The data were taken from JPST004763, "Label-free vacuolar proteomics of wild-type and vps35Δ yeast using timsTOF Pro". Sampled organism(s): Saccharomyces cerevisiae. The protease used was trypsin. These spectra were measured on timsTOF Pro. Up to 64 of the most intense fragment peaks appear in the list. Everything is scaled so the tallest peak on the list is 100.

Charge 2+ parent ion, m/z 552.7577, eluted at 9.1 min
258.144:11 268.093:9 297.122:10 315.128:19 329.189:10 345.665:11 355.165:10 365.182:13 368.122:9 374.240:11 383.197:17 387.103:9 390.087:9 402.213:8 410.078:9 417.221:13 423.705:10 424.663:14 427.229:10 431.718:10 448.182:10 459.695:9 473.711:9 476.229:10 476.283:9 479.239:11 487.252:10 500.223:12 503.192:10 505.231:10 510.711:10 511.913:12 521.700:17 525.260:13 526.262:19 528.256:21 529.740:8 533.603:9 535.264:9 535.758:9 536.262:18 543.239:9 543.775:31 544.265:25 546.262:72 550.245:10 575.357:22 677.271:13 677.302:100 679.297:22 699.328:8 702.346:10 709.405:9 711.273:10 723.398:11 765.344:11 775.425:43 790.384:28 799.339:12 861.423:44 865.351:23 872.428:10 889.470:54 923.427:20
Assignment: ENALMEQNR, confident
PTMs: none
Calculated mass: 1103.5030 Da
Precursor mass error: -1.9 ppm
Explained intensity: 30%
Cleavages seen: 5 of 8
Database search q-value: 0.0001
Protein: Exportin-1 (CRM1, P30822)
Organism: Saccharomyces cerevisiae
Residues the ladder does not order: E1-N2, Q7-R9
Marked peaks:
258.144 11 ?
268.093 9 ?
297.122 10 b(3)-18
315.128 19 b(3)
329.189 10 ?
345.665 11 ?
355.165 10 ?
365.182 13 ?
368.122 9 ?
374.240 11 ?
383.197 17 ?
387.103 9 ?
390.087 9 ?
402.213 8 ?
410.078 9 ?
417.221 13 y(3)
423.705 10 ?
424.663 14 ?
427.229 10 ?
431.718 10 ?
448.182 10 ?
459.695 9 ?
473.711 9 ?
476.229 10 ?
476.283 9 ?
479.239 11 ?
487.252 10 ?
500.223 12 ?
503.192 10 MEQN internal
505.231 10 ?
510.711 10 ?
511.913 12 ?
521.700 17 ?
525.260 13 ?
526.262 19 ?
528.256 21 y(4)-18
529.740 8 ?
533.603 9 ?
535.264 9 ?
535.758 9 ?
536.262 18 ?
543.239 9 ?
543.775 31 ?
544.265 25 ?
546.262 72 y(4)
550.245 10 ?
575.357 22 ?
677.271 13 ?
677.302 100 y(5)
679.297 22 ?
699.328 8 ?
702.346 10 ?
709.405 9 ?
711.273 10 ?
723.398 11 ?
765.344 11 ?
775.425 43 ?
790.384 28 y(6)
799.339 12 ?
861.423 44 y(7)
865.351 23 ?
872.428 10 ?
889.470 54 ?
923.427 20 ?